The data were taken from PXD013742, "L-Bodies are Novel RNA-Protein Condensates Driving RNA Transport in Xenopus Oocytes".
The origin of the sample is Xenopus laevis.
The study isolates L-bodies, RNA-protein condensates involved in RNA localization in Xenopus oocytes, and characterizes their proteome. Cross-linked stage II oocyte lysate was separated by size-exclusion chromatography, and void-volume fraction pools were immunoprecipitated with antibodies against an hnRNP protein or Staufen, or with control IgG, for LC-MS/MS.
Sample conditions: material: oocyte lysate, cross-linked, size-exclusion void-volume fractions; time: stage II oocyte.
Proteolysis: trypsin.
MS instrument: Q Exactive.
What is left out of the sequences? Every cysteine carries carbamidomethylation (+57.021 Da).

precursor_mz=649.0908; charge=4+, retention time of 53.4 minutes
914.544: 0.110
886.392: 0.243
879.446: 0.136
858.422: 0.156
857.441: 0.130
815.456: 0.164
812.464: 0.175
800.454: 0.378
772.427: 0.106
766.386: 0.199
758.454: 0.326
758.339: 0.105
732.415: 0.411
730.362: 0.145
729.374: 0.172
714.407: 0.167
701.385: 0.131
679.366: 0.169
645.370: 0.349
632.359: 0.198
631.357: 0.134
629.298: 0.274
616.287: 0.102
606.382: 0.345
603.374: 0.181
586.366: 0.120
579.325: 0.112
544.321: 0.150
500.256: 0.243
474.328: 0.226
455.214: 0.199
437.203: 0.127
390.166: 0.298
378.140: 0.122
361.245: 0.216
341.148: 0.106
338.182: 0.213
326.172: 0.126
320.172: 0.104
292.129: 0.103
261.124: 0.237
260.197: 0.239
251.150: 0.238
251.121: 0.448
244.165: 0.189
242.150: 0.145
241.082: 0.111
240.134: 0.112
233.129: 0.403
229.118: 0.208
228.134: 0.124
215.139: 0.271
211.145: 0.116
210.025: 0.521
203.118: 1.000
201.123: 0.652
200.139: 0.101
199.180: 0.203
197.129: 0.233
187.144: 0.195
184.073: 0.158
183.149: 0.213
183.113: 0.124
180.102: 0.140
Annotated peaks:
* 260.197 = y2
* 361.245 = y3
* 474.328 = y4
* 603.374 = y5
* 732.415 = y6
* 879.446 = y7
* 772.427 = y19³⁺
* 616.287 = b5
* 729.374 = b6
* 857.441 = b7
* 714.407 = y6-H2O
* 815.456 = y7-CH4SO
* 251.121 = a2
* 701.385 = a6
Candidate: FMSLHLQKPYEINLM[+15.9949]EELTLK, probability 0.99
Mods: oxidation on M15; Chemical formula: C118H189N27O34S2; Theoretical neutral mass: 2592.3332 Da; Precursor error: +0.4 ppm; From protein: RNA helicase (ddx6.S, A0A310UBP8); Organism: Xenopus laevis; Residues the ladder does not order: F1-M2, S3-H5, K8-L14, L20-K21